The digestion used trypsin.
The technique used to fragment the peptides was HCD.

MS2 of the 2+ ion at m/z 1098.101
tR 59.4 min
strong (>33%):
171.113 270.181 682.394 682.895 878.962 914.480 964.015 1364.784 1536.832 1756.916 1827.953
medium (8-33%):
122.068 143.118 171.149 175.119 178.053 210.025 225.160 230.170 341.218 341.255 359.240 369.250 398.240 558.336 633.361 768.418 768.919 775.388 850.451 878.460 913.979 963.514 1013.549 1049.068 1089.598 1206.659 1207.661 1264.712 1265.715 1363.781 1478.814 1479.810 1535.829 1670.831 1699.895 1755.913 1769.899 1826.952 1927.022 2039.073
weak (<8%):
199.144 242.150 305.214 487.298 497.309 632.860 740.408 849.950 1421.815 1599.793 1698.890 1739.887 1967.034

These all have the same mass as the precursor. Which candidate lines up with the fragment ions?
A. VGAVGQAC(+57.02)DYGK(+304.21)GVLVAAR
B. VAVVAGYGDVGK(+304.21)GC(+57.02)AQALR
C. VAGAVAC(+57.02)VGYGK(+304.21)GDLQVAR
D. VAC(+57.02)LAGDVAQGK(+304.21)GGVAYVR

Candidate B, VAVVAGYGDVGK(+304.21)GC(+57.02)AQALR. Matching b and y ions: 2 for A, 23 for B, 3 for C and 2 for D.

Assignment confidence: firm, 99%
Assigned peaks: 270.181 -> b(3); 171.113 -> b(2); 1536.832 -> y(12) 13C; 682.895 -> y(10)²⁺ 13C; 1364.784 -> y(10) 13C; 682.394 -> y(10)²⁺; 1535.829 -> y(12); 1265.715 -> y(9) 13C; 175.119 -> y(1); 1264.712 -> y(9); 1363.781 -> y(10); 775.388 -> y(7); 1755.913 -> y(14); 341.218 -> int. AVVA; 143.118 -> a(2); 1826.952 -> y(15); 369.250 -> b(4); 768.919 -> y(12)²⁺ 13C; 850.451 -> y(13)²⁺ 13C; 1479.810 -> y(11) 13C; 341.255 -> a(4); 913.979 -> y(15)²⁺; 878.460 -> y(14)²⁺; 1478.814 -> y(11); 633.361 -> y(9)²⁺ 13C; 963.514 -> y(16)²⁺; 768.418 -> y(12)²⁺; 558.336 -> y(5); 359.240 -> y(3); 849.950 -> y(13)²⁺; 1698.890 -> y(13); 632.860 -> y(9)²⁺; 305.214 -> cleaved tag; 497.309 -> b(6); 487.298 -> y(4)